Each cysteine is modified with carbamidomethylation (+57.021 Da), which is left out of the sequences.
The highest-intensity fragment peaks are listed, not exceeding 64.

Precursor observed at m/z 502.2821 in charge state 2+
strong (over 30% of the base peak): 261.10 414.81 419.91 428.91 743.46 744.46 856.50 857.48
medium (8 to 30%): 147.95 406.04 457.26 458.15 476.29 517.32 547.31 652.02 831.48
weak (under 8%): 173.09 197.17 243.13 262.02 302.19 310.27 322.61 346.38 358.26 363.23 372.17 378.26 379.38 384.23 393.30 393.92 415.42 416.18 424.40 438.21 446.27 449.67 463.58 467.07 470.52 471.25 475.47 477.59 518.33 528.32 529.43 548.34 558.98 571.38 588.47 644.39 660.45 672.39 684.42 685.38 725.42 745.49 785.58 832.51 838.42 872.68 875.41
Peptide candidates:
1. ATFRAPVLE	confident
Mods: none; Monoisotopic mass: 1002.5498 Da; Precursor mass error: -0.2 ppm; Intensity explained: 69%; Backbone bonds with an ion: 7 of 8; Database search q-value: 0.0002; Species: Schizosaccharomyces pombe
Matched peaks: 743.46 = b7, 856.50 = b8, 428.91 = b8(2+), 261.10 = y2, 857.48 = b8 isotope, 744.46 = b7 isotope, 547.31 = b5, 457.26 = y4, 831.48 = y7, 147.95 = y1, 476.29 = b4, 458.15 = y4 isotope, 528.32 = y5, 684.42 = y6, 832.51 = y7 isotope, 548.34 = b5 isotope, 243.13 = y2-H2O, 644.39 = b6, 685.38 = y6 isotope, 173.09 = b2, 725.42 = b7-H2O, 838.42 = b8-H2O, 302.19 = b3-H2O

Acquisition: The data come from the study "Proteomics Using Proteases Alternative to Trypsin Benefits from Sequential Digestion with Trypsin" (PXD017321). Sample from Schizosaccharomyces pombe OY26. Experimental condition: strain: oy26; material: whole cell lysate; extract: in-gel digest with GluC. Digestion: Glu-C. MS2 spectra: CID, acquired on LTQ Orbitrap Elite. Fragment masses are of low resolution, good to about 0.5 m/z.